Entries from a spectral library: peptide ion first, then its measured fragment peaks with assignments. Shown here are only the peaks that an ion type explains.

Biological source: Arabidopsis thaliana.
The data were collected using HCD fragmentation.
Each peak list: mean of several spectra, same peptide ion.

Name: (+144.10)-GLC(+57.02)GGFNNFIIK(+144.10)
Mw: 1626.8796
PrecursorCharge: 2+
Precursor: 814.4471
peaks:
- [145.108, 18, "cleaved tag"]
- [174.134, 21, "a1"]
- [202.130, 57, "b1"]
- [229.093, 7, "internal NN"]
- [234.124, 5, "internal FN-28"]
- [262.119, 8, "internal FN"]
- [275.081, 8, "internal C(+57.02)GG"]
- [287.220, 28, "a2"]
- [291.215, 100, "y1"]
- [315.215, 27, "b2"]
- [376.162, 11, "internal FNN"]
- [404.299, 58, "y2"]
- [447.251, 15, "a3"]
- [475.246, 16, "b3"]
- [517.383, 12, "y3"]
- [532.265, 10, "b4"]
- [589.288, 30, "b5"]
- [708.362, 13, "a6"]
- [736.356, 13, "b6"]
- [850.400, 17, "b7"]
- [964.443, 19, "b8"]
How sure: very high, 99%